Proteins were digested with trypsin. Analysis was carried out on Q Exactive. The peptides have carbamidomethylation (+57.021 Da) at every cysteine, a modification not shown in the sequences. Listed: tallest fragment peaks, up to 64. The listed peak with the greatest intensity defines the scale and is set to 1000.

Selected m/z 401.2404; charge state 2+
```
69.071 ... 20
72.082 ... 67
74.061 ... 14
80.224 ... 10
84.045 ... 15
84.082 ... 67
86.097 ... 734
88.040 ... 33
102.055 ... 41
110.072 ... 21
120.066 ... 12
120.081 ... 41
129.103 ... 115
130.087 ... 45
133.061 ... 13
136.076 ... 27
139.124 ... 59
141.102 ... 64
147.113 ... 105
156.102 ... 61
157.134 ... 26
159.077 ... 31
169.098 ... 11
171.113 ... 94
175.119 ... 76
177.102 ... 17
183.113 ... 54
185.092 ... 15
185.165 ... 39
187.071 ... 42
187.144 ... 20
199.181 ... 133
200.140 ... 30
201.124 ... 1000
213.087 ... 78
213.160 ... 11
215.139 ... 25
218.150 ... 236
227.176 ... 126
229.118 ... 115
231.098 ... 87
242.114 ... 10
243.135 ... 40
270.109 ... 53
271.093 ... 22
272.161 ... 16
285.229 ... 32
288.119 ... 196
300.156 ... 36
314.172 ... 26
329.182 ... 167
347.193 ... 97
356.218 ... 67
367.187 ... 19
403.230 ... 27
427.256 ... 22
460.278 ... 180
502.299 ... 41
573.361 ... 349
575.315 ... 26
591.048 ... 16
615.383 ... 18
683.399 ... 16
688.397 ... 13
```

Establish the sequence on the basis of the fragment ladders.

The 2+ precursor at m/z 401.2404 corresponds to a neutral mass of 800.466 Da.

The y ladder begins at 19.018 (water plus a proton) and is read from the C-terminus:
y1 147.113: +128.095 = K
y2 218.150: +71.037 = A
y3 347.193: +129.043 = E
y4 460.278: +113.085 = L/I
y5 573.361: +113.083 = L/I
MH+ - last y ion: 228.11 = possibly D + L/I, or E + V, or M + P (order not shown)

Putting the steps together: <gap 228.11>LLEAK. This is not a full sequence. Mass does not tell L from I, so L stands for either.

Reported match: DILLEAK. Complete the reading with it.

- DI: calculated 228.111, observed 228.11
The whole peptide comes to 800.464 Da, against 800.466 measured.

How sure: fairly confident
Fragment assignments: [(84.045, "Imm-E-H2O"), (84.082, "Imm-K-NH3"), (86.097, "Imm-L/I"), (88.040, "a1"), (102.055, "Imm-E"), (129.103, "y1-H2O"), (130.087, "y1-NH3"), (147.113, "y1"), (199.181, "int(IL-CO)"), (200.140, "y2-H2O"), (201.124, "a2"), (215.139, "int(LE-CO)"), (218.150, "y2"), (227.176, "int(IL)"), (229.118, "b2"), (243.135, "int(LE)"), (314.172, "int(LEA)"), (329.182, "y3-H2O"), (347.193, "y3"), (356.218, "int(LLE)"), (427.256, "int(LLEA)"), (460.278, "y4"), (573.361, "y5")]